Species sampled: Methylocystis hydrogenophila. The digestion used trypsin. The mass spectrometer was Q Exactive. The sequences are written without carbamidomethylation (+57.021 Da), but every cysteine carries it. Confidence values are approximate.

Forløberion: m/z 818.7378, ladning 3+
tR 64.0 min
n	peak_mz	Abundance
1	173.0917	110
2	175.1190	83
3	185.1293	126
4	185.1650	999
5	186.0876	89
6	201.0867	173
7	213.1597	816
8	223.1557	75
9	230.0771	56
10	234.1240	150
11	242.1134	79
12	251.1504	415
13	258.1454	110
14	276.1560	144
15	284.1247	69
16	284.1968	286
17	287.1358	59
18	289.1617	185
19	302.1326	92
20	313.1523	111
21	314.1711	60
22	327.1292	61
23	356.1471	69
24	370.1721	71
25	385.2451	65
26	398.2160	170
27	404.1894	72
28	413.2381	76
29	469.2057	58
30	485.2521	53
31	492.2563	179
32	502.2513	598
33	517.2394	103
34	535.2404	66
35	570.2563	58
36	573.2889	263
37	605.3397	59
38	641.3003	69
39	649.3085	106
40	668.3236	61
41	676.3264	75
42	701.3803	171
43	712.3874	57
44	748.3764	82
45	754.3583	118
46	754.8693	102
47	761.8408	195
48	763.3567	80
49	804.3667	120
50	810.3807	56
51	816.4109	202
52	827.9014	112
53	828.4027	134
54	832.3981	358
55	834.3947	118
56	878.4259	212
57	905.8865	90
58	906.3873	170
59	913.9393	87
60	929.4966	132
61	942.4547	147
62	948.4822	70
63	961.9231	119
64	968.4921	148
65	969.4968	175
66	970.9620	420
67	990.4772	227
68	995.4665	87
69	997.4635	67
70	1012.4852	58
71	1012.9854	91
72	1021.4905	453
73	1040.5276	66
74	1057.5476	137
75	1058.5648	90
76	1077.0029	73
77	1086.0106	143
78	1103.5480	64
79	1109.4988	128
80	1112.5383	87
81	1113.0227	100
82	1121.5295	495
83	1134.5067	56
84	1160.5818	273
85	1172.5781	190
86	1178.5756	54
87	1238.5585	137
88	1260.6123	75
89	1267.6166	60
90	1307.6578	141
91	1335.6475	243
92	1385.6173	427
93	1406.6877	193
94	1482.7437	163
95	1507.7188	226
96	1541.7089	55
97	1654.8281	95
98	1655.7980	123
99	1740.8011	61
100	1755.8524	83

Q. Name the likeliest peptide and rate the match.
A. {"VLAETGGATFTAYDQIDKAPEEK": "99%"}

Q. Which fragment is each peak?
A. 173.0917: int. AT, 185.1293: int. LA, 185.1650: a2, 186.0876: int. GGA, 201.0867: int. AE, 213.1597: b2, 258.1454: y2-18, 276.1560: y2, 284.1247: int. AET-18, 284.1968: b3, 287.1358: int. TGGA, 302.1326: int. AET, 314.1711: int. LAE, 356.1471: int. PEE, 385.2451: a4, 413.2381: b4, 502.2513: y4, 573.2889: y5, 668.3236: y11^2, 701.3803: y6, 754.3583: y13^2, 816.4109: y7, 827.9014: y14^2, 828.4027: y14^2 M+1, 878.4259: y15^2, 913.9393: y16^2, 929.4966: y8, 942.4547: y17^2, 970.9620: y18^2, 1012.4852: y19-18^2, 1012.9854: y19-17^2, 1021.4905: y19^2, 1040.5276: y9-17, 1057.5476: y9, 1077.0029: y20-18^2, 1086.0106: y20^2, 1112.5383: y21-18^2, 1113.0227: y21-17^2, 1121.5295: y21^2, 1172.5781: y10, 1335.6475: y11, 1406.6877: y12, 1507.7188: y13, 1755.8524: y15